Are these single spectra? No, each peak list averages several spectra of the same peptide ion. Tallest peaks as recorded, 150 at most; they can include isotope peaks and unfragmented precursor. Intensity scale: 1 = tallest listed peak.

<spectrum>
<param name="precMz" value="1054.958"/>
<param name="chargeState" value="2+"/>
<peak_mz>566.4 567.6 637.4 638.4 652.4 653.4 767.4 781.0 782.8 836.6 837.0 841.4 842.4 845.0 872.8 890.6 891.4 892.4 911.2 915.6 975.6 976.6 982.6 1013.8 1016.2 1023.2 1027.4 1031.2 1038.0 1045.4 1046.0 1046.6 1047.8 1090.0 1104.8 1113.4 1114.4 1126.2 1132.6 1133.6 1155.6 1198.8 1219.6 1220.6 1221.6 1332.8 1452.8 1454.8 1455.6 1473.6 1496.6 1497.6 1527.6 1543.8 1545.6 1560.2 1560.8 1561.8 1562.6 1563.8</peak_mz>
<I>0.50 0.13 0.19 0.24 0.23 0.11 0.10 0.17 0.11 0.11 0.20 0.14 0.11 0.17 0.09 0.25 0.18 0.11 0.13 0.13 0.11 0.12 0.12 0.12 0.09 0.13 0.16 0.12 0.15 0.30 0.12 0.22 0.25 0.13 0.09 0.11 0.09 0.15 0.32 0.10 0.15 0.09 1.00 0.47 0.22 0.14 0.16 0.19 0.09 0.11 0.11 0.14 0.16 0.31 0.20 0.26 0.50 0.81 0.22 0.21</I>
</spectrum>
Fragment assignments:
| m/z | ion |
|---|---|
| 566.4 | y4 |
| 637.4 | y5 +A |
| 841.4 | y7 +GM[Oxidation] |
| 1045.4 | y9 +GM[Oxidation] |
| 1132.6 | y10 +S |
| 1219.6 | y11 +S |
| 1332.8 | y12 +I |
| 1560.8 | y14 +PM |
| 781.0 | y14++ |
| 845.0 | y15++ +Q |
| 890.6 | b8 |
| 767.4 | y6-NH3 |
| 1543.8 | b15 or y14-NH3 |
| 1046.0 | parent-H2O++ |
| 567.6 | y4 isotope |
| 891.4 | b8 isotope |
| 1133.6 | y10 isotope |
| 1220.6 | y11 isotope |
Candidate peptides:
1. SAMMQPMISSGM[Oxidation]GM[Oxidation]APFFR: 0.99
Mods: oxidation on M12 and oxidation on M14 | Molecular formula: C89H141N23O26S5 | Explained intensity: 42%

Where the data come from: The sample analysed here came from Danio rerio. Peptide fragmentation: CID. Fragment masses are of low resolution, good to about 0.5 m/z.